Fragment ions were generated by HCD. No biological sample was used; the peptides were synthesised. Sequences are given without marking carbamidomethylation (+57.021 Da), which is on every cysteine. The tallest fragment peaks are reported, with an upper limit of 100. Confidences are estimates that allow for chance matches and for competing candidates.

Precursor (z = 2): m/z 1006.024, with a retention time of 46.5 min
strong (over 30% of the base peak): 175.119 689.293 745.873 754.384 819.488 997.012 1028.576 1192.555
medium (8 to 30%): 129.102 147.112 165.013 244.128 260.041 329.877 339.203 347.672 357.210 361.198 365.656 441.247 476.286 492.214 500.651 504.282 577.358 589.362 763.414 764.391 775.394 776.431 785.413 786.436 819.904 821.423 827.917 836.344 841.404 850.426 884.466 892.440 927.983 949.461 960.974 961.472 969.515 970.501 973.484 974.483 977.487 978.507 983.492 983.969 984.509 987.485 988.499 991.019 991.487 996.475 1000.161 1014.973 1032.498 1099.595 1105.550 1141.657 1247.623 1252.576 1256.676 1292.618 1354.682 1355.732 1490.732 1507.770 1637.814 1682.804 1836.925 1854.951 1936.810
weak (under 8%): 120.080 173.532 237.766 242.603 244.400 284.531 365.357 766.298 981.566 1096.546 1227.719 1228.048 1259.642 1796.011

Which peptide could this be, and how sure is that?
GVSLFPYGAGAGDLEFVRR
Probability correct: 99%

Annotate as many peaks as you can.
175.119 y1
577.358 y4
819.488 y6
1507.770 y14
754.384 y14++
827.917 y15++
884.466 y16++
1854.951 y17
927.983 y17++
244.128 b3
357.210 b4
504.282 b5
764.391 b7
821.423 b8
892.440 b9
949.461 b10
1192.555 b13
1836.925 b18
1490.732 y14-NH3
745.873 y14-NH3++
1637.814 y15-NH3
339.203 b4-H2O
129.102 a2
476.286 a5
997.012 parent-H2O++
120.080 imm(F)

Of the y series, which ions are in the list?
y1, y4, y6, y14, y15, y16 and y17.

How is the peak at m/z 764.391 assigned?
For m/z 764.391, the assignment is b7: the first 7 residues (GVSLFPY), charge 1+.

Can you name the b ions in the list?
b3, b4, b5, b7, b8, b9, b10, b13 and b18.